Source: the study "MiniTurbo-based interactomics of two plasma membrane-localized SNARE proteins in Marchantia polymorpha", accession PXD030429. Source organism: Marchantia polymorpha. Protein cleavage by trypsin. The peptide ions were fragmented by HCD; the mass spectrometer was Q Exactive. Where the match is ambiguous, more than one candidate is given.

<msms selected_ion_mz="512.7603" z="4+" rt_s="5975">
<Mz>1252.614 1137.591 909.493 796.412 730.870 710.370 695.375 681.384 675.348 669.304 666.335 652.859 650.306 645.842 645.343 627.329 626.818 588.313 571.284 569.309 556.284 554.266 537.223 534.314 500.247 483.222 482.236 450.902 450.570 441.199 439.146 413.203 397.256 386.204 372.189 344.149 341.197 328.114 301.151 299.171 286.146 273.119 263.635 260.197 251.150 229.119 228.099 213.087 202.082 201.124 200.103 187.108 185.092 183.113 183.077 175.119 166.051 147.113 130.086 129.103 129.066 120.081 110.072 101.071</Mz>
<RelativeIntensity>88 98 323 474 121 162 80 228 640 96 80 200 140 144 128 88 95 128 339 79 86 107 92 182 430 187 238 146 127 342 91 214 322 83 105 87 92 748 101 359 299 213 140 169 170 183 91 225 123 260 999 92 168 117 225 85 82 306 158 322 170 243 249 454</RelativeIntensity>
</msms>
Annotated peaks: imm. Q (101.071); imm. H (110.072); imm. F (120.081); y1-H2O+ (129.103); y1-NH3+ (130.086); y1+ (147.113); b2-NH3+ (183.077); internal-PD-CO (185.092); internal-VS (187.108); b2+ (200.103); internal-DL-CO (201.124); internal-SN (202.082); internal-PD (213.087); internal-DL (229.119); internal-HL (251.150); y2+ (260.197); internal-SNA (273.119); b3+ (299.171); internal-VSN (301.151); internal-PDD (328.114); y5++ (341.197); internal-VSNA (372.189); b4+ (386.204); y3+ (397.256); internal-PDDL (441.199); y11+++ (450.570); y11+++ 13C (450.902); b5-H2O+ (482.236); b5-NH3+ (483.222); b5+ (500.247); y4+ (534.314); internal-DFHH (537.223); y9++ (569.309); b6+ (571.284); y10++ (626.818); y11-H2O++ (666.335); internal-PDDLID (669.304); y11++ (675.348); y5+ (681.384); y12-NH3++ (730.870); y6+ (796.412); y7+ (909.493); b12+ (1252.614)
First choice: AQVSNAQPDDLIDFHHLK (confidence 0.99)
PTMs: none; Molecular formula: C90H138N26O29; Monoisotopic mass: 2047.0123 Da; Intensity explained: 80%; Bonds covered: 15 of 17; From protein: Coatomer subunit beta (AXG93_369s1130, A0A176VSJ2); Taxon: Marchantia polymorpha; Observed mass: 2047.012 Da; Residues whose order the peaks leave open: A1-Q2, D10-L11